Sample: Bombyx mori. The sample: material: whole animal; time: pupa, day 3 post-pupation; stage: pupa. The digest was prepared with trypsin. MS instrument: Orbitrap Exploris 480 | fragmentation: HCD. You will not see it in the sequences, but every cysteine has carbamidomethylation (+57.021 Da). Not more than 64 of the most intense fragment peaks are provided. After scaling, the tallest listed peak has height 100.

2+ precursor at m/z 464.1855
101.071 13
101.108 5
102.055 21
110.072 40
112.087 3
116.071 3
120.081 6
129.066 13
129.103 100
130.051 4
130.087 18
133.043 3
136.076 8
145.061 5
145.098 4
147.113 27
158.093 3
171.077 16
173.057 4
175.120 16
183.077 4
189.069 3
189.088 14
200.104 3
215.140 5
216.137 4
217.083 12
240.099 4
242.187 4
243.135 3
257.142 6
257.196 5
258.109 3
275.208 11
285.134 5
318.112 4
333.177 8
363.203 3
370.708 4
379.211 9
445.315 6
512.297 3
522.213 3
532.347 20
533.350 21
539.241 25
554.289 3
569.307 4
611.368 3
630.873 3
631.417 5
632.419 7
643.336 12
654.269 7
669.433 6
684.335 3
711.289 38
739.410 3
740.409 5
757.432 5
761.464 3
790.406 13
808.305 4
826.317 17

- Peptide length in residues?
  Number of residues: 8.

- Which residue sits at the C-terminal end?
  Arginine (R).

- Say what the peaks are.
  112.087 (immonium R-17); 120.081 (immonium F); 133.043 (immonium C(cam)); 158.093 (y1-17); 175.120 (y1); 189.088 (a2); 217.083 (b2); 379.211 (y3); 522.213 (y4-17); 539.241 (y4); 654.269 (y5); 711.289 (y6); 808.305 (y7-18); 826.317 (y7)

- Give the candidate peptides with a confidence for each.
  TDGDCGFR
Confidence: 99%
Close rivals: nothing close

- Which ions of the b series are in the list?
  b2.

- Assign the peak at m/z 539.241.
  m/z 539.241 is y4: the last 4 residues (CGFR), charge 1+.

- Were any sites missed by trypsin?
  No, none.

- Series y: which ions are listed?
  y1, y3, y4, y5, y6 and y7.